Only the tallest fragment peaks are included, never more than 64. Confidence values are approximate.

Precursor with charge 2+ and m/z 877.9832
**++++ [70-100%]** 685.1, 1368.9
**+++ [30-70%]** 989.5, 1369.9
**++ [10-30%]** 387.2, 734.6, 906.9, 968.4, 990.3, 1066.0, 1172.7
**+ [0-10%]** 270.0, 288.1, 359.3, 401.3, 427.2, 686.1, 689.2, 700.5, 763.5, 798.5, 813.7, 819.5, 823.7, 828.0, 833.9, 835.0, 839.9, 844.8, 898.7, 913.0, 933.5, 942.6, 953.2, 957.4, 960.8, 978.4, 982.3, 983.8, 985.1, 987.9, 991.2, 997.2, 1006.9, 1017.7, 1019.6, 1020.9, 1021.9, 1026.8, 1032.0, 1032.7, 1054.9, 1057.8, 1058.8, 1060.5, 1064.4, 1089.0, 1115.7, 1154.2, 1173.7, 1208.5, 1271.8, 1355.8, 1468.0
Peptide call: STVVPVDDELEAVLLR
Est. probability: 99%
Modifications: none | Matched intensity: 54% | Cleavages seen: 8 of 15 | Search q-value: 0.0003 | Neutral mass: 1753.952 Da
Fragment matches: {"y12+": 1368.9, "y12++": 685.1, "y12+ 13C": 1369.9, "y13++": 734.6, "y10+": 1172.7, "b4+": 387.2, "y10+ 13C": 1173.7, "y9+": 1057.8, "y3+": 401.3, "y6+": 700.5, "a4+": 359.3, "y7+": 813.7, "y9+ 13C": 1058.8, "y11+": 1271.8}

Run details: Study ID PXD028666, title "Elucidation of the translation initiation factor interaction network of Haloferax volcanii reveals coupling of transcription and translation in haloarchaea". The sample was sourced from Haloferax volcanii. Nickel-chelating Sepharose affinity eluates dialyzed, trypsin digested, C18 desalted; nanoLC on 50 cm C18 column, Orbitrap Velos Pro, data-dependent CID or HCD MS/MS; Proteome Discoverer SEQUEST search. Protease: trypsin. Note that the data were acquired on LTQ Orbitrap Velos with CID fragmentation. Fragment tolerance: 0.5 m/z.